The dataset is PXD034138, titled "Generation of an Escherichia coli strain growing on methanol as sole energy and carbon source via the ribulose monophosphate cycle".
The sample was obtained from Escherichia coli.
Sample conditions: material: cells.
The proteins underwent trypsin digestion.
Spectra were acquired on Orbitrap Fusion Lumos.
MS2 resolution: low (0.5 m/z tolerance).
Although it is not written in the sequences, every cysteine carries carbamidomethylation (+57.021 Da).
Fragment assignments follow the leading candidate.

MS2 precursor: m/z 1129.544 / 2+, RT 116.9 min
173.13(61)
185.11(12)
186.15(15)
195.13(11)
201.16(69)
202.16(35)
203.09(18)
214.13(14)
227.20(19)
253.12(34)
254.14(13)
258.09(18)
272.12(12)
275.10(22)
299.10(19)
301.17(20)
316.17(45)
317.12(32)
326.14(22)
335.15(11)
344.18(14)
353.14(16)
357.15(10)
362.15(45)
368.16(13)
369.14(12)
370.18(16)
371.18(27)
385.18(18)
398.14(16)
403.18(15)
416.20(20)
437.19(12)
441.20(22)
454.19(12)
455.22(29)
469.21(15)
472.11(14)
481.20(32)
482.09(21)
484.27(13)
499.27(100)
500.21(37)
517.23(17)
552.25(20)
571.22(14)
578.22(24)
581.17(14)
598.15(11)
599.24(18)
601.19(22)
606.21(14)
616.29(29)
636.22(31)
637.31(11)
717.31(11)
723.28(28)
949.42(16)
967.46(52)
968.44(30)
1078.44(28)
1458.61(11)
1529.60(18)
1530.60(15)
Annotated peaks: a2 at 173.13, b2 at 201.16, b3 at 316.17, y4-H2O at 344.18, y4 at 362.15, b4-H2O at 385.18, b4 at 403.18, y5-H2O at 481.20, y5 at 499.27, y5 isotope at 500.21, b5 at 517.23, b6-NH3 at 599.24, b6 at 616.29, y6 at 636.22, y6 isotope at 637.31, y7 at 723.28, y9-H2O at 949.42, y9 at 967.46, y9 isotope at 968.44, y13 at 1458.61, y14 at 1529.60, y14 isotope at 1530.60
Peptide matches:
  SLDSNVIASFEQPFSHHGGTK (high)
Modifications: none
Chemical formula: C99H148N28O33
Matched intensity: 49%
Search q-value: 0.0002